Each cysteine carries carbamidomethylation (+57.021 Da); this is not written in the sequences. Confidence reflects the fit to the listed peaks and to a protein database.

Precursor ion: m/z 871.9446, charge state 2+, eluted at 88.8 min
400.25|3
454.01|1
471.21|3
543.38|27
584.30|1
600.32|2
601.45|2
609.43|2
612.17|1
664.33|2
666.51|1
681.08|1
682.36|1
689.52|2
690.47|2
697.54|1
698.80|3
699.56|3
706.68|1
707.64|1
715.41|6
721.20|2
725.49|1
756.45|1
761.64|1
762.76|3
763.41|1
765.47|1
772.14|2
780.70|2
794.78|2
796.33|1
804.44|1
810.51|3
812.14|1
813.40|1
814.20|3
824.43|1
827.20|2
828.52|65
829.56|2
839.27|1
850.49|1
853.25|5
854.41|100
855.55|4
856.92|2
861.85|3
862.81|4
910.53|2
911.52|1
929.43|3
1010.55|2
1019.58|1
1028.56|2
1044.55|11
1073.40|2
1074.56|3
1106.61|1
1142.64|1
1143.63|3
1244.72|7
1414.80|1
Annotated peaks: y5 (601.45), y6 +N (715.41), y7 +I (828.52), y8 +T (929.43), y9 +D (1044.55), y10 +V (1143.63), y11 +T (1244.72), b7 (699.56), b10 +DTI (1028.56), y7-H2O (810.51), a5 (471.21), y7 M+1 (829.56)
Best hit: VNDGLTVDTINPLEDK
Match probability: 0.99
Next best: none in contention
PTMs: none; Calculated mass: 1741.8734 Da; Error: +0.7 ppm; Bond coverage: 7 of 15; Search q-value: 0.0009; Observed mass: 1741.875 Da; Order taken from the database: V1-L5, P12-K16

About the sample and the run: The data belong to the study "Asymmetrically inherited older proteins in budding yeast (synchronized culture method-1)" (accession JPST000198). Material from Saccharomyces cerevisiae was analysed. Experimental condition: material: daughter cells; treatment: alpha-factor synchronization; time: one cell cycle after G1 release; fraction: fraction 1. Digestion enzyme: trypsin. Measurements were performed with LTQ Orbitrap as the instrument. Expect fragment mass errors of up to 0.5 m/z.